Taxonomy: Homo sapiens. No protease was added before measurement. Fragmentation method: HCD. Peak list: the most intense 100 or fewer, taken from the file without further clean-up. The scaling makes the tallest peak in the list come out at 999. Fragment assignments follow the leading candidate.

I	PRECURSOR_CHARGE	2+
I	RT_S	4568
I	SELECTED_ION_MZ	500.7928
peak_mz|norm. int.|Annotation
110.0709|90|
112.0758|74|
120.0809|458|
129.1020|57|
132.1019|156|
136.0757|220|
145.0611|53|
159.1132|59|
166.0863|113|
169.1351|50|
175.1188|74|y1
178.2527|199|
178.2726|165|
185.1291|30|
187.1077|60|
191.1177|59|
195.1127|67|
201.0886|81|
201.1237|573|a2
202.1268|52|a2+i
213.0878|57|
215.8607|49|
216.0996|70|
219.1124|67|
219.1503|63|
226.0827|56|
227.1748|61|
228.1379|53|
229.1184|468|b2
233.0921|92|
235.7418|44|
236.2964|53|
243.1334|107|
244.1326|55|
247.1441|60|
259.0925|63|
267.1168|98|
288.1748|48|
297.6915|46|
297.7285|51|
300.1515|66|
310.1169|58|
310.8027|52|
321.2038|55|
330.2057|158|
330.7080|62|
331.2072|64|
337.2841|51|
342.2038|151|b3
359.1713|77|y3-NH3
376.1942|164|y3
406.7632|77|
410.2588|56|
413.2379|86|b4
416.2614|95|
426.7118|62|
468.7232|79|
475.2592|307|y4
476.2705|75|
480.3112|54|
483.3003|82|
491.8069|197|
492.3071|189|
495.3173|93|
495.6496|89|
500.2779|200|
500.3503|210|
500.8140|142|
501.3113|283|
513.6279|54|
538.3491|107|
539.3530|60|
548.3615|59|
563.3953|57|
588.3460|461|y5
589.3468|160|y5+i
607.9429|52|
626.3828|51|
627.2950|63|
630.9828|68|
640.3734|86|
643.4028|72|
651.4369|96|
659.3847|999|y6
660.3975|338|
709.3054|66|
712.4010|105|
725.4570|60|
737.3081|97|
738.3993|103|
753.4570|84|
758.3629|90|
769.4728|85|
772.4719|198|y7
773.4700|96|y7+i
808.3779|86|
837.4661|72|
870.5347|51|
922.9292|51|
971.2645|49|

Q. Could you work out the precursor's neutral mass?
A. The value is 999.571 Da, the product of (m/z − 1.00728) and 2.

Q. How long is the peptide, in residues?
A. 9 residues.

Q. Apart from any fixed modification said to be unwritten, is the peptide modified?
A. The answer is no.

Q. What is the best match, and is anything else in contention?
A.
- DLIAIVSNR, near certain, 99%

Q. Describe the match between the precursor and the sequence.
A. Theory gives m/z 500.7929; the error is then -0.2 ppm.

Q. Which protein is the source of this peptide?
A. Cyclin-J (CCNJ, Q5T5M9), residues 45 to 53.